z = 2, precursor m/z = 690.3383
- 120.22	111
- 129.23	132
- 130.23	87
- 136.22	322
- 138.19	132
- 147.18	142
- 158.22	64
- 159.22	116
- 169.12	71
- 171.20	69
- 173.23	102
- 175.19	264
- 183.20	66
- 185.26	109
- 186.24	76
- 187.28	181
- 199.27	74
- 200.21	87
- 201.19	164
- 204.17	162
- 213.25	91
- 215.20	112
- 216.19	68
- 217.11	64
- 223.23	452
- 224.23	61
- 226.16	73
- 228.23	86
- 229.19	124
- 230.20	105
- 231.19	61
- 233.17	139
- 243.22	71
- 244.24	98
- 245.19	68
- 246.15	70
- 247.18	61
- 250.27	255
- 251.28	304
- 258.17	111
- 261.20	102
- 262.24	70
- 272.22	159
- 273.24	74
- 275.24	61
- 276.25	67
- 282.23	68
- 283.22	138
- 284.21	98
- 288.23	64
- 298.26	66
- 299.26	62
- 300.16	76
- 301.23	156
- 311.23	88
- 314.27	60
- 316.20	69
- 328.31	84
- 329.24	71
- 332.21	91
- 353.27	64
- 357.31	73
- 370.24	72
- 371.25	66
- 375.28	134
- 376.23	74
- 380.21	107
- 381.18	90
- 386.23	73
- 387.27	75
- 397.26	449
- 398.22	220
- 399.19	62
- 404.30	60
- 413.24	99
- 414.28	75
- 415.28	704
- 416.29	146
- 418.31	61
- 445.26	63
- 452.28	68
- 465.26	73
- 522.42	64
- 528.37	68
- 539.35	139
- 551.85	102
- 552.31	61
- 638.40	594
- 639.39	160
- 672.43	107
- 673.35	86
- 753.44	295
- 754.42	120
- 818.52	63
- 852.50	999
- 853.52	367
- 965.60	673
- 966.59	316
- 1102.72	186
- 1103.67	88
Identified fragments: 175.19 = y1 | 452.28 = y3 | 539.35 = y4 | 638.40 = y5 | 753.44 = y6 | 852.50 = y7 | 965.60 = y8 | 1102.72 = y9 | 551.85 = y9(2+) | 415.28 = b3 | 528.37 = b4 | 158.22 = y1-NH3 | 272.22 = y2-NH3 | 261.20 = b2-NH3 | 397.26 = b3-H2O | 250.27 = a2 | 387.27 = a3 | 136.22 = immonium Y | 416.29 = b3 13C | 639.39 = y5 13C | 754.42 = y6 13C | 853.52 = y7 13C | 966.59 = y8 13C | 1103.67 = y9 13C
Sequence: NYHIVDVSYNR
Probability: 0.99
Modifications: none; Matched intensity: 48%; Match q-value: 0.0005; Protein match: Sortilin-related receptor (408987, A0A7M7H280); Neutral mass: 1378.662 Da; Order not shown by the fragments: N1-Y2, Y9-N10

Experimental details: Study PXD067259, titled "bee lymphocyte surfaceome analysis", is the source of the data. The sample was prepared from Apis mellifera. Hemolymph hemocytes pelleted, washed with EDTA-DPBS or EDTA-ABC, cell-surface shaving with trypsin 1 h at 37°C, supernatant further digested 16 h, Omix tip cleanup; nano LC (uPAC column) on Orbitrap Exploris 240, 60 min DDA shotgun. Sample details: material: hemocytes; extract: cell-surface tryptic shaving peptides. Proteins were proteolysed with trypsin. Mass spectrometer Orbitrap Exploris 240, fragmentation HCD. MS2 resolution: low (0.5 m/z tolerance).